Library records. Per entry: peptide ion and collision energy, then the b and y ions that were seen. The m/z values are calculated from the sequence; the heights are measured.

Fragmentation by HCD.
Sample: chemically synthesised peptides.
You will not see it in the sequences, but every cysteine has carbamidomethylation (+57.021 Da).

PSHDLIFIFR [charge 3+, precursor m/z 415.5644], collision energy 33
161.579 1 b3^2
175.119 21 y1
185.092 1 b2
218.139 1 y3^2
219.093 15 b4^2
275.635 8 b5^2
291.674 2 y4^2
322.151 4 b3
322.187 37 y2
332.177 1 b6^2
435.271 51 y3
437.178 70 b4
550.262 48 b5
582.340 100 y4
663.346 9 b6
695.424 13 y5
808.508 2 y6
810.414 1 b7
923.535 2 y7

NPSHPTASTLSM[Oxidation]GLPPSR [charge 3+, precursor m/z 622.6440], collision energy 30
175.119 3 y1
212.103 6 b2
228.632 19 y4^2
359.204 9 y3
436.194 3 b4
456.257 100 y4
547.267 3 b11^2
626.362 29 y6
649.296 8 b13^2
705.331 3 b7
773.397 7 y7
860.429 11 y8
893.411 12 b9
1006.495 10 b10
1093.527 3 b11

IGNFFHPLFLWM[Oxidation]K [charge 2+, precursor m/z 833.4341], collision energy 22
147.113 5 y1
294.148 30 y2
480.228 20 y3
579.293 16 b5
593.312 10 y4
691.360 22 y10^2
716.352 93 b6
740.380 9 y5
748.381 30 y11^2
760.381 10 b12^2
776.892 23 y12^2
950.517 100 y7
1073.557 21 b9
1087.576 48 y8
1186.641 35 b10
1234.644 29 y9
1372.720 28 b11
1519.755 7 b12

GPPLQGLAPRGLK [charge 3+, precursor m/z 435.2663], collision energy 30
147.113 33 y1
155.081 60 b2
252.134 7 b3
285.690 14 y5^2
321.208 11 y6^2
365.218 19 b4
406.261 26 y8^2
470.290 34 y9^2
522.801 9 b11^2
526.832 23 y10^2
550.298 41 b6
570.372 100 y5
575.359 59 y11^2
579.343 17 b12^2
641.409 74 y6
663.382 18 b7
754.493 17 y7
811.515 78 y8
939.573 39 y9

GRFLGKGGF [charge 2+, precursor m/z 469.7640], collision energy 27
166.086 62 y1
214.130 12 b2
223.108 30 y2
280.129 24 y3
330.203 10 b6^2
358.714 44 b7^2
361.198 6 b3
363.203 1 y7^2
387.224 90 b8^2
408.224 13 y4
441.253 2 y8^2
465.246 30 y5
474.282 41 b4
531.304 52 b5
578.330 9 y6
659.399 100 b6
716.420 23 b7
725.398 18 y7
773.442 12 b8

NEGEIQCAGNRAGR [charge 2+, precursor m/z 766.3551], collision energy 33
175.119 17 y1
232.140 6 y2
244.093 34 b2
301.114 11 b3
303.178 13 y3
430.157 36 b4
431.209 3 y8^2
495.238 10 y9^2
543.241 8 b5
551.780 48 y10^2
573.322 3 y5
616.302 4 y11^2
630.343 5 y6
644.812 100 y12^2
650.789 1 b12^2
671.299 2 b6
701.380 6 y7
709.334 10 y13^2
831.330 1 b7
861.411 8 y8
989.469 7 y9
1102.553 2 y10
1229.533 4 b11
1288.618 1 y12
1357.591 6 b13